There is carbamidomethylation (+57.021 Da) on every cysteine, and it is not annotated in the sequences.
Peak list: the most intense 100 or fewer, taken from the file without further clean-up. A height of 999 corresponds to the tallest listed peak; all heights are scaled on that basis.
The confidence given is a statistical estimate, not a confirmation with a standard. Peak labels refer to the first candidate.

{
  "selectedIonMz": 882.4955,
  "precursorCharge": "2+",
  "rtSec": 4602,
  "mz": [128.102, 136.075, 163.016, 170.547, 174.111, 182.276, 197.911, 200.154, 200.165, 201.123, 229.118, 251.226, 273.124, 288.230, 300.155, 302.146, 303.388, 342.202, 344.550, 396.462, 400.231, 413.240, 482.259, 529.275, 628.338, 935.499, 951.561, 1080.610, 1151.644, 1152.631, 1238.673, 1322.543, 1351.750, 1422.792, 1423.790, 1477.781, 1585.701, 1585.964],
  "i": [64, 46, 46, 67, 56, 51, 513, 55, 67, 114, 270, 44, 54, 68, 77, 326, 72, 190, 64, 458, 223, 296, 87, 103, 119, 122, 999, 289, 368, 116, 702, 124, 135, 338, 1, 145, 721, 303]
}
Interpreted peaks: 201.123 a2 | 229.118 b2 | 342.202 b3 | 400.231 y3 | 413.240 b4 | 529.275 y4 | 628.338 y5 | 951.561 y8 | 1080.610 y9 | 1151.644 y10 | 1238.673 y11 | 1351.750 y12 | 1422.792 y13 | 1423.790 y13 M+1
Call: DLIALSAEPLLVEPQR - firm, 99%
Modifications: none
Share of listed intensity explained: 53%
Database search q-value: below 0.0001
Species: Schistosoma mansoni
Neutral mass: 1762.976 Da
Order not fixed by the main ion series: D1-L2, P9-L11, P14-R16

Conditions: The biological source of the sample is Schistosoma mansoni. Experimental condition: material: esophageal fragment of adult worm; time: adult, 45 days after mouse infection. The digesting enzyme was trypsin. Note that the instrument was Q Exactive HF.